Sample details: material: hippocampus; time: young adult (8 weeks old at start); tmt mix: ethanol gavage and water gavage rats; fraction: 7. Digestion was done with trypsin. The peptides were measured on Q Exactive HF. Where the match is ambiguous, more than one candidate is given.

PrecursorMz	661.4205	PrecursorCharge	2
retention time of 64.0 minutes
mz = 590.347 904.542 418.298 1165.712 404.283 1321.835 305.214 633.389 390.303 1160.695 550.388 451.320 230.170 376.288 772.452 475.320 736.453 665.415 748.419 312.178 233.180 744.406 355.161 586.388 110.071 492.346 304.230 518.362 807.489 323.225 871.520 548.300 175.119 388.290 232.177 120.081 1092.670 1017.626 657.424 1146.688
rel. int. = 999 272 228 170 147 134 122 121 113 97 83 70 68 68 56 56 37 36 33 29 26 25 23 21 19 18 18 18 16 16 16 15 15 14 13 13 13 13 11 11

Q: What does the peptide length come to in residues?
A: Residue count: 7.

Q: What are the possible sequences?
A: (tmtpro)-LPAADVK(tmtpro)
Match confidence: 99%

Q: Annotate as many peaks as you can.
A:
- intact tag, 305.214
- internal PAAD, 355.161
- a1, 390.303
- b1, 418.298
- y1, 451.320
- y2, 550.388
- b3, 586.388
- b4, 657.424
- y3, 665.415
- y4, 736.453
- b5, 772.452
- y5, 807.489
- b6, 871.520
- y6, 904.542
- prec, 1321.835

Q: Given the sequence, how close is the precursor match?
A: A theoretical m/z of 661.4204 puts the error at +0.2 ppm.

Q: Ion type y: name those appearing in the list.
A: y1, y2, y3, y4, y5 and y6.

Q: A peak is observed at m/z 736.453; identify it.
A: m/z 736.453 corresponds to y4, i.e. the last 4 residues (ADVK), charge 1+.